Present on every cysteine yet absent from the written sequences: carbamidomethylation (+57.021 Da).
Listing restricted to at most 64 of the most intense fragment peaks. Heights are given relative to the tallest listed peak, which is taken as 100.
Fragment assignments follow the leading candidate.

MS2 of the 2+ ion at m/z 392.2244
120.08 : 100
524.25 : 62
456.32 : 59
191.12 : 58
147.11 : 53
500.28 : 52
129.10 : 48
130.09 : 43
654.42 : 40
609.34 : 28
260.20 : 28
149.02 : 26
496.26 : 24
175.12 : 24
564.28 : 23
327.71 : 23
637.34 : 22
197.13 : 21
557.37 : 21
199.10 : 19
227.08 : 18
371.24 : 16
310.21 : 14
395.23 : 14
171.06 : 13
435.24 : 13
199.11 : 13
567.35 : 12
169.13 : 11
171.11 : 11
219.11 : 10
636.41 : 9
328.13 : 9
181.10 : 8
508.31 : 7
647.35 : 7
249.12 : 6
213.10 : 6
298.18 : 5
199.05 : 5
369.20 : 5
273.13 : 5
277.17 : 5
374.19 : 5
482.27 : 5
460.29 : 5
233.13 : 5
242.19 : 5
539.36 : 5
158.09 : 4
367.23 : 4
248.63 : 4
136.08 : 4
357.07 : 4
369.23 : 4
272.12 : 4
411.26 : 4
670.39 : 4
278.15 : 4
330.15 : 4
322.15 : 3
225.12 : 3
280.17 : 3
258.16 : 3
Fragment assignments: no ion series assigned
Call: unidentified
Observed mass: 782.434 Da

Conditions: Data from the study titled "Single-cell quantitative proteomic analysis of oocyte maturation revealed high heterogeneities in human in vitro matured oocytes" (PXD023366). The sample derives from Homo sapiens. Sample details: material: oocyte (single cell); time: metaphase II; treatment: in vitro maturation. The proteins had been digested by trypsin. Spectra from Q Exactive HF, fragmentation method HCD.